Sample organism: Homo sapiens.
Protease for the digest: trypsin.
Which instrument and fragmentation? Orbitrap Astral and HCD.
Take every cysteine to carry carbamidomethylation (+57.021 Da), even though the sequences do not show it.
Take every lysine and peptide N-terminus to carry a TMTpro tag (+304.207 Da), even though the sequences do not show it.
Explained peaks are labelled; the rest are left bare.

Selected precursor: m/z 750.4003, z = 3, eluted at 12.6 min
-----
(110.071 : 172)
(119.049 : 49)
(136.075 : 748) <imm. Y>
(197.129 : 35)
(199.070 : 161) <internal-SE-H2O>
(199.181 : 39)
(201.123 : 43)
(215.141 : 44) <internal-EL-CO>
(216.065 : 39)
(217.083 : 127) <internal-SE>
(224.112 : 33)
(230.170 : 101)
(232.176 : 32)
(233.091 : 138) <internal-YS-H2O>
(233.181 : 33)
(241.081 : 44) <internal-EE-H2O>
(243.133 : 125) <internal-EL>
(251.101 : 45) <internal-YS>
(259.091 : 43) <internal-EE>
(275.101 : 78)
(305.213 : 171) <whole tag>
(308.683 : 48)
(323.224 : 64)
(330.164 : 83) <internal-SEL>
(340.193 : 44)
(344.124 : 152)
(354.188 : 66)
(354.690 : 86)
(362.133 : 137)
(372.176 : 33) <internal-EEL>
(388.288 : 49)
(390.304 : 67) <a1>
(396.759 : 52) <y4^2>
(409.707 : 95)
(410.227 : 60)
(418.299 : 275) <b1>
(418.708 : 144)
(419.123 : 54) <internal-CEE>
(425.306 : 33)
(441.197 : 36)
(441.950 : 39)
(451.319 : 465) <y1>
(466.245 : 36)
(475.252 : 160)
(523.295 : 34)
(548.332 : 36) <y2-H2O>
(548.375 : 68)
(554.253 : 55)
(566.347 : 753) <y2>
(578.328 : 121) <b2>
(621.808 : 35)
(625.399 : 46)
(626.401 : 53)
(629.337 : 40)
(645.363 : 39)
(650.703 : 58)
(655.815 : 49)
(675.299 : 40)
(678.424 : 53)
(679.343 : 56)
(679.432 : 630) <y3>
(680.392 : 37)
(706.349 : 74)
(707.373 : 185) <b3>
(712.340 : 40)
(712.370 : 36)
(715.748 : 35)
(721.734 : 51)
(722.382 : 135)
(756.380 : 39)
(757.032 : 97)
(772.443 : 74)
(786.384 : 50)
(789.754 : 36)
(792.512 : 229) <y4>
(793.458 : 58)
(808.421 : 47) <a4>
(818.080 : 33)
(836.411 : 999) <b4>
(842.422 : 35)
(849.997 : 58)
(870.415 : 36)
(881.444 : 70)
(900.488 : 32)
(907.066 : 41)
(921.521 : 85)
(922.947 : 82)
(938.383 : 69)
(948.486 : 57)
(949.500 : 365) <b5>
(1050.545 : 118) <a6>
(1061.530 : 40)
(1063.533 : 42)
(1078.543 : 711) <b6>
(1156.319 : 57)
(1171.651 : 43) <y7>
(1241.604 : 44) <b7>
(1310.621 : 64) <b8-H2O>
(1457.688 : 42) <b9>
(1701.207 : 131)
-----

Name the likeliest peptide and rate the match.
LCEELEYSELLDK - near certain, 99%

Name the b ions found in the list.
b1, b2, b3, b4, b5, b6, b7 and b9.

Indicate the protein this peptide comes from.
Oxysterol-binding protein-related protein 3 (OSBPL3, Q9H4L5), residues 559 to 571.

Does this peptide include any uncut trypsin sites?
None.

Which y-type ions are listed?
y1, y2, y3, y4 and y7.